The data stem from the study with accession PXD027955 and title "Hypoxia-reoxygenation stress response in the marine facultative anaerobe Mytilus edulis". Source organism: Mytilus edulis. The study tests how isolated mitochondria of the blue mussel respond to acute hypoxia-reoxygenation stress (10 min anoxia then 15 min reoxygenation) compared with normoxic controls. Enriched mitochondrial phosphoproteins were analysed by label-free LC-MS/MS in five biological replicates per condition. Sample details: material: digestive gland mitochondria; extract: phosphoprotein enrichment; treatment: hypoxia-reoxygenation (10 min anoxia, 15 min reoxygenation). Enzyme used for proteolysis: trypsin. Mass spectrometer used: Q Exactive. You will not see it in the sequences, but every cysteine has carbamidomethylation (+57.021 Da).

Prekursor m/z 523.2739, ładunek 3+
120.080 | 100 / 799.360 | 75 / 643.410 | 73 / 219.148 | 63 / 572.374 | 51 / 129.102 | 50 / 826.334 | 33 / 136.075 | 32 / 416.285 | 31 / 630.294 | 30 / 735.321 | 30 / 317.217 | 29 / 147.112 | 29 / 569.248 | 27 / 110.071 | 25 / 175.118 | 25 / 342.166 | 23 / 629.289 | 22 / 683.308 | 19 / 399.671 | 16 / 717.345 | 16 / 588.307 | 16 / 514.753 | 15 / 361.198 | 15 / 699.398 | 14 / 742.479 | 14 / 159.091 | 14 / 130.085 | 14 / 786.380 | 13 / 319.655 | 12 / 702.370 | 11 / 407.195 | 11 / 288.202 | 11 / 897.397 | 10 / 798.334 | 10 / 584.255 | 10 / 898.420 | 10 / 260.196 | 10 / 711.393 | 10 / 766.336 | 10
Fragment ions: y1 +K 147.112, y2 +L 260.196, y3 +G 317.217, y4 +V 416.285, y6 +GV 572.374, y7 +A 643.410, y8 +V 742.479, b6 569.248, b8 +PC 826.334, y1-NH3 130.085, a2 129.102, a8 798.334, H immonium 110.071
Best match: VGMHSGPCVAGVVGLK (0.99)
Modifications: only the fixed ones
Monoisotopic mass: 1566.8011 Da
Precursor error: -0.8 ppm
Share of listed intensity explained: 39%
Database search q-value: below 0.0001
Source protein: Guanylate cyclase (MEDL_20073, A0A8S3RGD5)
Precursor neutral mass: 1566.800 Da
Order taken from the database: V1-G6, P7-C8, G11-V12